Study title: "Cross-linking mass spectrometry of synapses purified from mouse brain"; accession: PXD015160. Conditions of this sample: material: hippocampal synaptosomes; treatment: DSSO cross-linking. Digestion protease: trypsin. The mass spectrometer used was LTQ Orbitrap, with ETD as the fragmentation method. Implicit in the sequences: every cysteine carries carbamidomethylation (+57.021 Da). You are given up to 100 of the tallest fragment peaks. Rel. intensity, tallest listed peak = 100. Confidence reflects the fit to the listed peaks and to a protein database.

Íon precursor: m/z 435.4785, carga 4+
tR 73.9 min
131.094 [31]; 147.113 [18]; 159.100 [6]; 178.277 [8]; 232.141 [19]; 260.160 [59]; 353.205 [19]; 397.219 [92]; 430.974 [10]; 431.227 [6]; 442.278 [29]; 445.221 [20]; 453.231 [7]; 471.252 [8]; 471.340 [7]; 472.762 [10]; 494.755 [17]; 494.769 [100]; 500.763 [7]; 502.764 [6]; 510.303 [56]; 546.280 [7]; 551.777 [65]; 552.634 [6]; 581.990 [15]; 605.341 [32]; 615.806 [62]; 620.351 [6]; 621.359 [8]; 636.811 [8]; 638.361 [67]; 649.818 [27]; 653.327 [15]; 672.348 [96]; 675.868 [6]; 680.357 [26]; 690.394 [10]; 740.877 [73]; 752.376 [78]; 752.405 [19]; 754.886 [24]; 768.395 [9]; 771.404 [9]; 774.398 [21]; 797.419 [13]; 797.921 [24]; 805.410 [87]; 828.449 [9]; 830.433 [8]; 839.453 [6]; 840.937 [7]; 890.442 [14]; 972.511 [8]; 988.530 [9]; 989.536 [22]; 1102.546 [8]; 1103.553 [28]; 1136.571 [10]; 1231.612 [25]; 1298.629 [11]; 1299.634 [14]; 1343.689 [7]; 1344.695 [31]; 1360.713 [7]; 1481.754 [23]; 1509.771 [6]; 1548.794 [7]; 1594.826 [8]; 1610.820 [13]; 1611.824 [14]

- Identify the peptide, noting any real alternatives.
  * ELHIQNVHM(+15.99)YLPTK (0.99)

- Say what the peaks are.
  c8++	494.769
z11++	672.348
c3	397.219
c13++	805.410
z6	752.376
z12++	740.877
c5	638.361
z9++	551.777
z10++	615.806
c2	260.160
c4	510.303
z5	605.341
z11+H	1344.695
z1	131.094
z4	442.278
z9+H	1103.553
c10++	649.818
z10+H	1231.612
z13++ 13C	797.921
c12++	754.886
z12+H	1481.754
z7++	445.221
c6	752.405
z2	232.141
y1	147.113
z8++	494.755
c10 13C	1299.634
z7+H	890.442
z13++	797.419
c10	1298.629
c8	988.530
y6	768.395
z9	1102.546
y5	621.359
z11	1343.689

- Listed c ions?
  c2, c3, c4, c5, c6, c8, c10, c12 and c13.